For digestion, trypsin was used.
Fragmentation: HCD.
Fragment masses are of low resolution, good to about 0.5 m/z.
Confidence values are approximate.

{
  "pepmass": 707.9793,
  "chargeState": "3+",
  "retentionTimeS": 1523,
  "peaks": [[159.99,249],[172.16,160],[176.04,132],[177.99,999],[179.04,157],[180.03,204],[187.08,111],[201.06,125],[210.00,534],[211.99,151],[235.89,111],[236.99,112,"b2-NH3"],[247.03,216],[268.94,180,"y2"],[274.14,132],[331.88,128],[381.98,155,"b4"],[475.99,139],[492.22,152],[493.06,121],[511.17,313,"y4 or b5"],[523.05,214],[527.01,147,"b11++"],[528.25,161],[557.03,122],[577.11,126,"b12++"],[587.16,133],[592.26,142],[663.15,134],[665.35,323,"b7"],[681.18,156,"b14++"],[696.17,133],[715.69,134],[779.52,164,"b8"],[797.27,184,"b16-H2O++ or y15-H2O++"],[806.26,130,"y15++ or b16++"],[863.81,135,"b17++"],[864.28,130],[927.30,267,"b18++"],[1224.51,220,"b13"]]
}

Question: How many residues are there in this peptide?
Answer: Peptide length = 20 residues.

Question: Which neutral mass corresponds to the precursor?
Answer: That works out to 2120.916 Da: (m/z − 1.00728) × 3.

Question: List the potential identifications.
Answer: RPGAEPGNEGSTAHSYNQYS
Estimated probability: 0.99

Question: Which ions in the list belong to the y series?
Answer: y2.

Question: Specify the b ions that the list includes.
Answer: b4, b7, b8, b11, b12, b13, b14, b17 and b18.

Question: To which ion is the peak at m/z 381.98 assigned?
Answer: The ion b4 accounts for m/z 381.98: the first 4 residues (RPGA), charge 1+.